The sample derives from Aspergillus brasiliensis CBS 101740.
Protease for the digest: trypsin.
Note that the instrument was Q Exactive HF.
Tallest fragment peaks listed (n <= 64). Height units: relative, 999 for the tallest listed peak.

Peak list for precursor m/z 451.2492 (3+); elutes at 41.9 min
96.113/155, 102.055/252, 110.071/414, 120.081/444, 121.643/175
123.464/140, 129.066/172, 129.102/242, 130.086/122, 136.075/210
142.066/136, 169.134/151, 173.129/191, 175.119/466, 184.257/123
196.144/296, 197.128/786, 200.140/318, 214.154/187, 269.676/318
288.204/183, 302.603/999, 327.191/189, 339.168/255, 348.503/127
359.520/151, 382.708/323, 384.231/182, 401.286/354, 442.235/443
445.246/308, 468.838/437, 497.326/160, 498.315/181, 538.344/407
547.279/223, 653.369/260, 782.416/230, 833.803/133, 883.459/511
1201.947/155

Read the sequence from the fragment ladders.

Charge 3+ and m/z 451.2492 put the neutral mass of the precursor at 1350.726 Da.

y series read C-terminus first; origin at water plus a proton (19.018):
y1 175.119: +156.101 = R
y2 288.204: +113.085 = L/I
y3 401.286: +113.082 = L/I
y4 538.344: +137.058 = H
y5 653.369: +115.025 = D
y6 782.416: +129.047 = E
y7 883.459: +101.043 = T
From the end of the y ladder to the whole peptide (MH+): 468.27 = a gap that this step does not resolve

Partial sequence: [468.27 Da]TEDHLLR. I and L are not distinguished.

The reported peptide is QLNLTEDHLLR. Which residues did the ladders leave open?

Gap 468.27 -> QLNL (468.270)
The whole peptide comes to 1350.726 Da, against 1350.726 measured.

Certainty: 99%
Ion assignments: 883.459 [y7] | 175.119 [y1] | 442.235 [y7^2] | 110.071 [H immonium] | 538.344 [y4] | 401.286 [y3] | 382.708 [y6-H2O^2] | 269.676 [y4^2] | 445.246 [precursor-H2O^3] | 653.369 [y5] | 339.168 [b3-NH3] | 102.055 [E immonium] | 782.416 [y6] | 547.279 [y9-NH3^2] | 327.191 [y5^2] | 214.154 [a2] | 288.204 [y2]